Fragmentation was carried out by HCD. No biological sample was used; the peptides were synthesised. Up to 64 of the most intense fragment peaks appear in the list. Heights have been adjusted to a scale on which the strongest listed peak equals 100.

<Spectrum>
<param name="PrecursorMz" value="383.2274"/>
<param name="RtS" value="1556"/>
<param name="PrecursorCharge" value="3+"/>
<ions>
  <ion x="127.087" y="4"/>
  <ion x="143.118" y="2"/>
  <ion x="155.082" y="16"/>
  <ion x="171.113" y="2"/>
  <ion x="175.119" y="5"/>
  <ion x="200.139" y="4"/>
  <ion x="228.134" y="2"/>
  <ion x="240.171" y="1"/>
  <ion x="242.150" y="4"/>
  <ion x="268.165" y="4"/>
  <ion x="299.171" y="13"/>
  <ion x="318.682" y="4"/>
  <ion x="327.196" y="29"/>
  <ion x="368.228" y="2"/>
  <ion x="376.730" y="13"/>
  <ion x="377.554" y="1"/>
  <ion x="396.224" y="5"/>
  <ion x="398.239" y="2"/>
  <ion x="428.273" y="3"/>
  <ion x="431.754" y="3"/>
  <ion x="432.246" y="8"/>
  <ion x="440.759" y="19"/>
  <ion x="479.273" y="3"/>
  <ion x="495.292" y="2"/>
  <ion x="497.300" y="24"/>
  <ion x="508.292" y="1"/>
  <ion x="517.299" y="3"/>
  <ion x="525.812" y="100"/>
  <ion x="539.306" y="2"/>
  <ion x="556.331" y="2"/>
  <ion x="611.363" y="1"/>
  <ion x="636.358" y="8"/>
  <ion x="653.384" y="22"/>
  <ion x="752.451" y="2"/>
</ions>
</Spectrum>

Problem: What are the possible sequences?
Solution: PGLQVPGAPRR
Probability: 0.99

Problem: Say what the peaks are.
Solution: y1 = 175.119 | y3 = 428.273 | y5 = 556.331 | y6 = 653.384 | y6²⁺ = 327.196 | y7 = 752.451 | y7²⁺ = 376.730 | y8²⁺ = 440.759 | y9²⁺ = 497.300 | y10²⁺ = 525.812 | b2 = 155.082 | b3 = 268.165 | b4 = 396.224 | b5 = 495.292 | y5-NH3 = 539.306 | y6-NH3 = 636.358 | y6-NH3²⁺ = 318.682 | y8-NH3²⁺ = 432.246 | y10-NH3²⁺ = 517.299 | a2 = 127.087 | a3 = 240.171 | a4 = 368.228 | precursor-NH3³⁺ = 377.554 | internal-GL-CO = 143.118 | internal-GL = 171.113 | internal-QV-CO = 200.139 | internal-QV = 228.134 | internal-LQ = 242.150 | internal-GLQ = 299.171 | internal-GLQV = 398.239 | internal-PGAPR = 479.273

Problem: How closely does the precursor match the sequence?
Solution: Taking 383.2280 as the calculated m/z, the error equals -1.6 ppm.

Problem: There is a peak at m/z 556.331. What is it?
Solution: The annotation at m/z 556.331 is y5, which stands for the last 5 residues (GAPRR), charge 1+.